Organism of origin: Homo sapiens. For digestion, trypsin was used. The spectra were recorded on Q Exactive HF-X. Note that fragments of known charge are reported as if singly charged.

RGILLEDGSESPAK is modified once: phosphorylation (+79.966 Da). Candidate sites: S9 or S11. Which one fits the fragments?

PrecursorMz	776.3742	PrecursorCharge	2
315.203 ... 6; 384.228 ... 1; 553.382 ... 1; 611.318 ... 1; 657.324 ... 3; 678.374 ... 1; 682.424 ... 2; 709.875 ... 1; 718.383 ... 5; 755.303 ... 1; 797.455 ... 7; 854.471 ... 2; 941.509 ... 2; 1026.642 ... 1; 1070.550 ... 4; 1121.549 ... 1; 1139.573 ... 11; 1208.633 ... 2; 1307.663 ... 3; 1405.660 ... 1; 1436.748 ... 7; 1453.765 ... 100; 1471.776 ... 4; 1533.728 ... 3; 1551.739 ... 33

A modification at S11 accounts for b9 at 941.509 and b10 at 1070.550, whereas one at S9 does not. RGILLEDGSES(+79.97)PAK, with S11 as the site.

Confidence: 0.99
Assignments: y3 315.203; y7 755.303; b5 553.382; b6 682.424; b7 797.455; b8 854.471; b9 941.509; b10 1070.550; y4-H3PO4 384.228; y7-H3PO4 657.324; b11-H3PO4 1139.573; b13-H3PO4 1307.663; precursor 1551.739